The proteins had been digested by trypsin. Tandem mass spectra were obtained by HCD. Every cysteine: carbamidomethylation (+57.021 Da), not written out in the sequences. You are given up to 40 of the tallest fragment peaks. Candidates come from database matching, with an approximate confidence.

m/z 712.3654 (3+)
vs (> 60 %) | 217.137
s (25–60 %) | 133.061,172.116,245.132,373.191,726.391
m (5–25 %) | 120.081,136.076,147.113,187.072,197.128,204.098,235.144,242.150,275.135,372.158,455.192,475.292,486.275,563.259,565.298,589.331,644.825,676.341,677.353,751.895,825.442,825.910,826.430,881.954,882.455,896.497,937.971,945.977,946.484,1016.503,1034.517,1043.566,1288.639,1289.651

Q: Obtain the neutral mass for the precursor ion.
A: Take the m/z, subtract 1.00728, multiply what remains by 3, and you get 2134.074 Da.

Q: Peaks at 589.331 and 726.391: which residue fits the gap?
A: The two peaks differ by 137.060; this matches histidine (H), residue mass 137.059.

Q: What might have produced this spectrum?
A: MLQLM[+15.9949]TINMFAVHNSQLK (prob. 98%)

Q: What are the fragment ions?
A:
ion	m/z
y1	147.113
y4	475.292
y5	589.331
y6	726.391
y8	896.497
y9	1043.566
y11	1288.639
y11++	644.825
y13++	751.895
y15++	881.954
y16++	945.977
b2	245.132
b3	373.191
b4	486.275
a2	217.137
internal-LQ	242.150
Imm-F	120.081
y15++ iso1	882.455
y16++ iso1	946.484
y11 iso1	1289.651

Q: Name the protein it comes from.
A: Telomerase-binding protein EST1A (SMG6, Q86US8), residues 939 to 956.

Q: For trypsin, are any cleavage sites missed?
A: Missed cleavages: none.